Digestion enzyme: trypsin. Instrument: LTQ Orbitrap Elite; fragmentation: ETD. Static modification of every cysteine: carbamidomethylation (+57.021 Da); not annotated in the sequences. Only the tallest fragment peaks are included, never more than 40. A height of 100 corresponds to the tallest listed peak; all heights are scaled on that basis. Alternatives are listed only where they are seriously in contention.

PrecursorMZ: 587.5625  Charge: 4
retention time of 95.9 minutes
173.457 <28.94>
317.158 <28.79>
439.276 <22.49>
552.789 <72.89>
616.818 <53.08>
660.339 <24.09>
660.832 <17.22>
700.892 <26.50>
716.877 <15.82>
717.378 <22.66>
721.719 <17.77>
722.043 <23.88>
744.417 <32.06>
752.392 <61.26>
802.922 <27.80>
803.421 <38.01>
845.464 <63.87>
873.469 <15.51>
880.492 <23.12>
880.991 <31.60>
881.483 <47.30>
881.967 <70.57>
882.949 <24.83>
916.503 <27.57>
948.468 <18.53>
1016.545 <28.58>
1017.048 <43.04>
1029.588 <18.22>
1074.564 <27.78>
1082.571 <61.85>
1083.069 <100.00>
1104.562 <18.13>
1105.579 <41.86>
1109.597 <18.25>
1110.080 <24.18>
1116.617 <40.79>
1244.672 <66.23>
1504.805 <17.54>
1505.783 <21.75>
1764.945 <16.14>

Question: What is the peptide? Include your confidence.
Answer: APRPFSATALSQRWPPPPGDAK - 99%

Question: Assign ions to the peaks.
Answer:
- z3, 317.158
- z9, 948.468
- z10, 1104.562
- z10++, 552.789
- z11++, 616.818
- z12++, 660.339
- z13++, 716.877
- z14++, 752.392
- z15++, 802.922
- z17++, 881.967
- z20+++, 721.719
- c4, 439.276
- c7, 744.417
- c8, 845.464
- c9, 916.503
- c10, 1029.588
- c11, 1116.617
- c12, 1244.672
- c13++, 700.892
- c19++, 1016.545
- c21++, 1109.597
- z10+H, 1105.579
- z13++ isotope, 717.378
- z15++ isotope, 803.421
- c19++ isotope, 1017.048

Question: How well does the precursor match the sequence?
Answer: Calc. m/z 587.5631, error -1.0 ppm.